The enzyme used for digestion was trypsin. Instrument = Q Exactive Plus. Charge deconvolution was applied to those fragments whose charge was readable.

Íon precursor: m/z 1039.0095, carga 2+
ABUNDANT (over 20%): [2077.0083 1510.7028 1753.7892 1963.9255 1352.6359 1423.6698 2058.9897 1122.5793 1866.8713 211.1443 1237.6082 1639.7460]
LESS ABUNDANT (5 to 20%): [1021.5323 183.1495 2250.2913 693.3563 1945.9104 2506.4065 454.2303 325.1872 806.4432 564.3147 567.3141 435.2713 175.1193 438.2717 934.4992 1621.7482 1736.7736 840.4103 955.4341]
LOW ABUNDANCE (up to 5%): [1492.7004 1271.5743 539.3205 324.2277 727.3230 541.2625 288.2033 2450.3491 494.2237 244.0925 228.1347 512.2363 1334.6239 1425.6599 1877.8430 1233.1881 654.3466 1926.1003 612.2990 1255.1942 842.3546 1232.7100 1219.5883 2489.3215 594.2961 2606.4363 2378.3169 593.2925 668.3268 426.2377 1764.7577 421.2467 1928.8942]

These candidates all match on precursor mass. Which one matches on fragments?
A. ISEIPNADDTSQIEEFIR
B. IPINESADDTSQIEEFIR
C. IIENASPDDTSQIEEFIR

B
Ion matches (b and y): 17 for A, 25 for B and 15 for C.

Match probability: 99%
Peak identities:
- 175.1193: y1
- 183.1495: a2
- 211.1443: b2
- 228.1347: internal IN
- 244.0925: internal NE
- 288.2033: y2
- 324.2277: b3
- 325.1872: internal PIN
- 421.2467: b4-NH3
- 435.2713: y3
- 438.2717: b4
- 454.2303: internal PINE
- 539.3205: a5
- 541.2625: internal PINES
- 564.3147: y4
- 567.3141: b5
- 612.2990: internal PINESA
- 654.3466: b6
- 693.3563: y5
- 806.4432: y6
- 840.4103: b8
- 934.4992: y7
- 955.4341: b9
- 1021.5323: y8
- 1122.5793: y9
- 1219.5883: y10-H2O
- 1237.6082: y10
- 1271.5743: b12
- 1334.6239: y11-H2O
- 1352.6359: y11
- 1423.6698: y12
- 1492.7004: y13-H2O
- 1510.7028: y13
- 1621.7482: y14-H2O
- 1639.7460: y14
- 1736.7736: y15-NH3
- 1753.7892: y15
- 1866.8713: y16
- 1945.9104: y17-H2O
- 1963.9255: y17
- 2077.0083: prec